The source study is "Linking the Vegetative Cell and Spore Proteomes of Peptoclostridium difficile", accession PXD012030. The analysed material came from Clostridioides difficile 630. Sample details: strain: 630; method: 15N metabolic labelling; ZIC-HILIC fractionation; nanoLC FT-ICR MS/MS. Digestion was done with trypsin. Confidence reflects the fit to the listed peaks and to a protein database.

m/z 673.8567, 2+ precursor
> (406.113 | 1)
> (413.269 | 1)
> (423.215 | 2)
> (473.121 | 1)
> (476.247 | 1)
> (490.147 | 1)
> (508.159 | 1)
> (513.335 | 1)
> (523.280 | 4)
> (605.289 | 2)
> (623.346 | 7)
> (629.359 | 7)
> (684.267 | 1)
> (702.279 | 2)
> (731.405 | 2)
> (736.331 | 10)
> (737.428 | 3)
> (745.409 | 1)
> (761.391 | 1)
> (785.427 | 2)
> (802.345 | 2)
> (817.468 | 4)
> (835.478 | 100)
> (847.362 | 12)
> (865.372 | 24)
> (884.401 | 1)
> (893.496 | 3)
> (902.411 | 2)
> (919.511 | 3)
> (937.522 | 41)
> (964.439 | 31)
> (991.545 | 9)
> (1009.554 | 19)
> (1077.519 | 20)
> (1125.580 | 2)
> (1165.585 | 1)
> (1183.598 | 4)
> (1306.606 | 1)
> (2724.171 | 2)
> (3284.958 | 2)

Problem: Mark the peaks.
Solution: {"y(4)": 476.247, "y(5) +E": 605.289, "y(6) +M": 736.331, "y(7) +E": 865.372, "y(8) +V": 964.439, "y(9) +L": 1077.519, "y(7)-H2O": 847.362}

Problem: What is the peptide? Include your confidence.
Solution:
#1 IGVLVEMETEAR [99%]

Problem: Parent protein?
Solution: Elongation factor Ts (tsf, Q185S9), residues 163 to 174.

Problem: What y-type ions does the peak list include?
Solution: y4, y5, y6, y7, y8 and y9.

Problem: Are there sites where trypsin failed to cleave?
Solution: Zero.

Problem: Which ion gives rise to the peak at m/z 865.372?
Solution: The identity of the m/z 865.372 peak is y(7): the last 7 residues (EMETEAR), charge 1+.